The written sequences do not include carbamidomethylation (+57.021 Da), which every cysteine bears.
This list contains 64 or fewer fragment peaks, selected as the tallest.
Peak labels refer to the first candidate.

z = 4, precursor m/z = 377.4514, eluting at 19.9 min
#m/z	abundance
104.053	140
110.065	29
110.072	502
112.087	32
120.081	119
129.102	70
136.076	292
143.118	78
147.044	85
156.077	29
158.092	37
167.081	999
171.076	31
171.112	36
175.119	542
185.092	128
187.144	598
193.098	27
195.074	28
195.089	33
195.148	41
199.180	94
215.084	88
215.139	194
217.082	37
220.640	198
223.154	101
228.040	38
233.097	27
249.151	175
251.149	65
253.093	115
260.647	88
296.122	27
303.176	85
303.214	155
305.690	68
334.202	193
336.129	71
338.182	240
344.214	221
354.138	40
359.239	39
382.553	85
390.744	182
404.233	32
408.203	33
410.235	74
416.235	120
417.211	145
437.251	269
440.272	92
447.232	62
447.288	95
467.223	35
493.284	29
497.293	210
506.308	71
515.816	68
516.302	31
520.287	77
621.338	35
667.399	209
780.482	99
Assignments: 104.05: imm. M; 110.07: imm. H; 112.09: imm. R-NH3; 143.12: internal IG-CO; 158.09: y1-NH3; 171.11: internal IG; 175.12: y1; 195.09: internal GH; 217.08: internal TD; 220.64: y3++; 223.15: internal HL-CO; 233.10: a2; 249.15: y4++; 251.15: internal HL; 253.09: internal DH; 303.21: y2; 305.69: y5++; 334.20: y6++; 336.13: internal TDH-H2O; 344.21: y9+++; 354.14: internal TDH; 382.55: y10+++; 390.74: y7++; 416.24: y11+++; 440.27: y3; 447.29: y8++; 467.22: internal TDHL; 497.29: y4; 515.82: y9++; 667.40: y6; 780.48: y7
Call: EMTDHLIGLGHKR (prob. 0.99)
Mods: none
Molecular formula: C64H107N21O19S
Precursor mass error: -0.5 ppm
Bonds covered: 11 of 12
From protein: SalR-family ligand-binding transcriptional regulator (CCNA_02401, A0A0H3CAD0)
Residues: 180-192
Neutral mass: 1505.776 Da

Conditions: The sample analysed here came from Caulobacter vibrioides. The study maps protein interaction partners of the cell-division regulator DipM and its autolysin targets in Caulobacter crescentus by crosslinking co-immunoprecipitation and mass spectrometry. These runs belong to the SdpA-FLAG bait experiment, in which the FLAG-tagged lytic transglycosylase SdpA is compared with an untagged SdpA control strain. Recorded for this sample: strain: NA1000 derivative; material: cells; extract: anti-FLAG co-immunoprecipitation after formaldehyde crosslinking. Proteins were cut into peptides with trypsin. Instrument used: Q Exactive Plus. Fragmentation used: HCD.